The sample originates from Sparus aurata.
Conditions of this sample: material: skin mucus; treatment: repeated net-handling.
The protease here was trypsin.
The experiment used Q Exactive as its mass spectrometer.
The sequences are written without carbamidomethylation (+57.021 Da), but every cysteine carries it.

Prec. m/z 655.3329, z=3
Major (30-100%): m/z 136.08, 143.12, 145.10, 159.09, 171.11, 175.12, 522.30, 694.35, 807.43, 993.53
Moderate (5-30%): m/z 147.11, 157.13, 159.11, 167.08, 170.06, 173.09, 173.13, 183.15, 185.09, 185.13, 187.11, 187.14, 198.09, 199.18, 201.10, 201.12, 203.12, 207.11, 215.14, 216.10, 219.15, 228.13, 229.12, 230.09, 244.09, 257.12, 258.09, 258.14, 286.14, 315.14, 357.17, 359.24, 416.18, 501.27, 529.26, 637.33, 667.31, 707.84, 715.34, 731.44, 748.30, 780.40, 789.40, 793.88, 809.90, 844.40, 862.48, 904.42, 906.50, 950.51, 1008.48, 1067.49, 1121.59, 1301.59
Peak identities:
  175.12 y1
  359.24 y3
  522.30 y4
  637.33 y5
  694.35 y6
  807.43 y7
  906.50 y8
  993.53 y9
  1121.59 y10
  173.09 b2
  416.18 b4
  529.26 b5
  715.34 b6
  145.10 a2
  501.27 a5
  143.12 internal IG-28
  157.13 internal LA-28
  159.11 internal SV-28
  171.11 internal IG
  185.13 internal LA
  187.11 internal SV
  198.09 internal QS-18
  201.12 internal DI-28
  216.10 internal QS
  229.12 internal DI
  244.09 internal QD
  257.12 internal QQ
  286.14 internal IGD
  315.14 internal WQ
  357.17 internal QDI
  136.08 Imm-Y
  159.09 Imm-W
Rank 1: TAQDIWQQSVIGDYLAR
P(correct): 99%
PTMs: none
Theoretical neutral mass: 1962.9799 Da
Precursor mass error: -1.6 ppm
Share of listed intensity explained: 68%
Observed mass: 1962.977 Da